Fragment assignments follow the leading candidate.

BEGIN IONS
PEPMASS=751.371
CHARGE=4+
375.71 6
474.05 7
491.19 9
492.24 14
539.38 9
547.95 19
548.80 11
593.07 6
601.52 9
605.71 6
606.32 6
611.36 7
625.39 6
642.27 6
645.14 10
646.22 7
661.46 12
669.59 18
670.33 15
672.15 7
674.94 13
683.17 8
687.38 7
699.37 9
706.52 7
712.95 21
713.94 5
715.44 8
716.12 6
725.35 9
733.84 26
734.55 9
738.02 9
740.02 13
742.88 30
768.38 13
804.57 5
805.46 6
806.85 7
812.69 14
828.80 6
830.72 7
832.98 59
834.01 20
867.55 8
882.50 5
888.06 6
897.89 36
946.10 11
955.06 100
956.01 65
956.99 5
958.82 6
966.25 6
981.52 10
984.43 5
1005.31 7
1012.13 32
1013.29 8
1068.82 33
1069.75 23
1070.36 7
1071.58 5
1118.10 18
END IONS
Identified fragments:
715.44: y6
804.57: y13(2+)
832.98: y14(2+)
897.89: y15(2+)
955.06: y16(2+)
674.94: y17(3+)
1068.82: y18(2+)
712.95: y18(3+)
1118.10: y19(2+)
812.69: y21(3+)
768.38: b7
867.55: b8
981.52: b9
491.19: b9(2+)
547.95: b10(2+)
946.10: y16-H2O(2+)
Interpretation: KDPQVTVVNLDEGNEYQTEKPDQEVK
Assignment confidence: secure
Modified residues: none; Monoisotopic mass: 3001.4516 Da; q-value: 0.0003; Protein's organism: Ceratopteris richardii; Order taken from the database: K1-V5, T6-V7, N14-K20, P21-K26

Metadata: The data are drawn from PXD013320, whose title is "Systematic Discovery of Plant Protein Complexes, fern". Taxon: Ceratopteris richardii. Recorded for this sample: run type: fraction series; material: frond extract; extract: native extract, size exclusion chromatography. The peptides come from proteins digested with trypsin. The mass spectrometer was Orbitrap Fusion. Fragments were measured at unit resolution, so match them within 0.5 m/z.